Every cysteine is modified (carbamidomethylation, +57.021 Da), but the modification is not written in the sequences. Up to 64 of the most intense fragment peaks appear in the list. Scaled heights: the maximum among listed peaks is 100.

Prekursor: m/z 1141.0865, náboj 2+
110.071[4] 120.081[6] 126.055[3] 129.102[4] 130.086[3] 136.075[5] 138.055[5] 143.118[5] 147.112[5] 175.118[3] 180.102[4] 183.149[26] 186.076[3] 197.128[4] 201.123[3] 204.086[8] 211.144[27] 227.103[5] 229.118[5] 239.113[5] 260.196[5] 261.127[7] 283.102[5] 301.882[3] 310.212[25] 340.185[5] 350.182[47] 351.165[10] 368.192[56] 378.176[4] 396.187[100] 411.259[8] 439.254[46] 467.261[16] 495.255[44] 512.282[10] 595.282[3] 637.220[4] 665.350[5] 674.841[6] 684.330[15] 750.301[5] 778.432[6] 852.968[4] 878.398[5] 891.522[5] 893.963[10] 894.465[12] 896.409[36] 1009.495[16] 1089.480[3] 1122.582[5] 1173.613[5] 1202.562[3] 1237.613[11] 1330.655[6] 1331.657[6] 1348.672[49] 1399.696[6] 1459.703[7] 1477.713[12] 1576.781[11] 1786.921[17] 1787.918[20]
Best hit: [-17.0265]-QNGIVPIVEPEILPDGDHDLK, almost certain
Modified residues: cyclisation to pyroglutamate on the N-terminus
Elemental formula: C102H161N25O34
Theoretical neutral mass: 2280.1638 Da
Error: -2.3 ppm
Bond coverage: 13 of 20
Fragment ions:
- 147.112: y_1 +K
- 260.196: y_2 +L
- 512.282: y_4 +HD
- 684.330: y_6 +GD
- 896.409: y_8 +PD
- 1009.495: y_9 +L
- 1122.582: y_10 +I
- 1348.672: y_12 +PE
- 674.841: y_12++
- 1477.713: y_13 +E
- 1576.781: y_14 +V
- 1786.921: y_16 +PI
- 893.963: y_16++
- 283.102: b_3 +[-17.0265]-QNG
- 396.187: b_4 +I
- 495.255: b_5 +V
- 129.102: y_1-H2O
- 130.086: y_1-NH3
- 878.398: y_8-H2O
- 1330.655: y_12-H2O
- 1331.657: y_12-NH3
- 1459.703: y_13-H2O
- 378.176: b_4-H2O
- 368.192: a_4
- 467.261: a_5
- 183.149: internal-PI-CO
- 197.128: internal-VP
- 201.123: internal-VE-CO
- 211.144: internal-PI
- 227.103: internal-EP
- 229.118: internal-VE
- 310.212: internal-IVP
- 340.185: internal-PEI
- 439.254: internal-PIVE
- 637.220: internal-PDGDHD
- 665.350: internal-PIVEPE
- 110.071: Imm-H
- 894.465: y_16++ 13C
- 1787.918: y_16 13C

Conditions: The sample analysed here came from Homo sapiens. These are HCD spectra.